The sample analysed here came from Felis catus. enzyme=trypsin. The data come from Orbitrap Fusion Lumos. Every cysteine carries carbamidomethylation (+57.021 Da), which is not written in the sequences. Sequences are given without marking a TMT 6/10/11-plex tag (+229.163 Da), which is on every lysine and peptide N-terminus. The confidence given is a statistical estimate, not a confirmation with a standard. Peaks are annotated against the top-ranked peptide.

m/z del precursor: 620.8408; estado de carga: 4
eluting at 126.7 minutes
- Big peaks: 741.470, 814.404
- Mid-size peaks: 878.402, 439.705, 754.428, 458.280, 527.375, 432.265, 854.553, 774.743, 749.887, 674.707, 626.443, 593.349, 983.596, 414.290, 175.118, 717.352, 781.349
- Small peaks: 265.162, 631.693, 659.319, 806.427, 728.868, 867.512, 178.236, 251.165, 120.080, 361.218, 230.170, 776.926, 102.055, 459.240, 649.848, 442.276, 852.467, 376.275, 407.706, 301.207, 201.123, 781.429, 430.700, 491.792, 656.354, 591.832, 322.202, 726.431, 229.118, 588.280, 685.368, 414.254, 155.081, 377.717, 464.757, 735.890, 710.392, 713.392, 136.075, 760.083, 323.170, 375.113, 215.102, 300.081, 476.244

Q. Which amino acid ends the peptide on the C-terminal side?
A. Arginine, i.e. R.

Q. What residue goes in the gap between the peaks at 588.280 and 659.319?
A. A difference of 71.039 is observed; it matches alanine (A), residue mass 71.037.

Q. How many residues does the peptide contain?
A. It has 20 residues.

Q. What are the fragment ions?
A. 175.118 [y1 +R], 442.276 [y4 +PGL], 491.792 [y9^2], 591.832 [y11^2 +AE], 656.354 [y12^2 +E], 776.926 [y14^2 +QL], 631.693 [y17^3 +ALR], 674.707 [y18^3 +E], 459.240 [b2 +ND], 588.280 [b3 +E], 659.319 [b4 +A], 464.757 [b6^2 +LR], 649.848 [b9^2 +QLE], 685.368 [b10^2 +A], 749.887 [b11^2 +E], 806.427 [b12^2 +L], 710.392 [y6-NH3], 781.429 [y7-NH3], 852.467 [y8-NH3], 102.055 [Imm-E], 230.170 [whole tag]

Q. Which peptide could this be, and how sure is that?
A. NDEALRQLEAELAAERPGLR, very high, 99%

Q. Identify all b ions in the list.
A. b2, b3, b4, b6, b9, b10, b11 and b12.

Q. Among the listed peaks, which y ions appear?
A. y1, y4, y9, y11, y12, y14, y17 and y18.

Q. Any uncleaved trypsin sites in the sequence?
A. 1, after R6.